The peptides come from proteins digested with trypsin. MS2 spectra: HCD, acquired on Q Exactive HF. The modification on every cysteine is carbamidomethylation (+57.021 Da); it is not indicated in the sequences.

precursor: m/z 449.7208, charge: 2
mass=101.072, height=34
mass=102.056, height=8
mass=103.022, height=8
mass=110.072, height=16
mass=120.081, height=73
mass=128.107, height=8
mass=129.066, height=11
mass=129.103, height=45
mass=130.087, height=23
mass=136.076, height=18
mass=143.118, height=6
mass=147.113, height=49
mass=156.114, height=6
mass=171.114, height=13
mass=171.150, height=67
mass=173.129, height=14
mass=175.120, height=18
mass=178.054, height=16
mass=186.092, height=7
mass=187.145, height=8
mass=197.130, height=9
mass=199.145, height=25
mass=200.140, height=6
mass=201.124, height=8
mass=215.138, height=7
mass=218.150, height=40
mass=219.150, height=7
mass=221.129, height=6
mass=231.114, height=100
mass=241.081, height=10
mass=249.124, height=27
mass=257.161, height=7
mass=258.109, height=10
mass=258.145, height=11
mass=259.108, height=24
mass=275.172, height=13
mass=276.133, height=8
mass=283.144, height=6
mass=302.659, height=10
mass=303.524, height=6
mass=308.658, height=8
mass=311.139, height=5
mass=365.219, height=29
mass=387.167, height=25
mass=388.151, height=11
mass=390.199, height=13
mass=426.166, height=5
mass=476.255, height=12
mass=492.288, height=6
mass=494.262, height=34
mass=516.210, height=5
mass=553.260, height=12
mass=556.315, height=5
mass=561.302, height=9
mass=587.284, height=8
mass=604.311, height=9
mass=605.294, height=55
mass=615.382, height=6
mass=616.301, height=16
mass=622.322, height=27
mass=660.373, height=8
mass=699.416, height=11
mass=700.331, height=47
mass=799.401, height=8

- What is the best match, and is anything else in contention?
  EFQEFAK (confidence 0.99)

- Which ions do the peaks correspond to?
  101.072	immonium Q
102.056	a1
120.081	immonium F
129.103	y1-H2O
130.087	y1-NH3
147.113	y1
200.140	y2-H2O
201.124	y2-NH3
218.150	y2
249.124	a2
258.109	int(QE)
259.108	b2-H2O
276.133	int(FQ)
302.659	y5-H2O++
365.219	y3
387.167	b3-H2O
388.151	b3-NH3
476.255	y4-H2O
494.262	y4
516.210	b4-H2O
604.311	y5-H2O
605.294	y5-NH3
622.322	y5

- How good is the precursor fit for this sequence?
  Computed m/z 449.7189, giving +4.2 ppm error.

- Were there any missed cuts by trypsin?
  There are none.

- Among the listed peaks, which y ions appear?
  y1, y2, y3, y4 and y5.

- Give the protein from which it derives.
  ABC transporter substrate-binding protein (KB449_10490, A0ABT6TEX3, Cohnella hashimotonis), residues 223 to 229.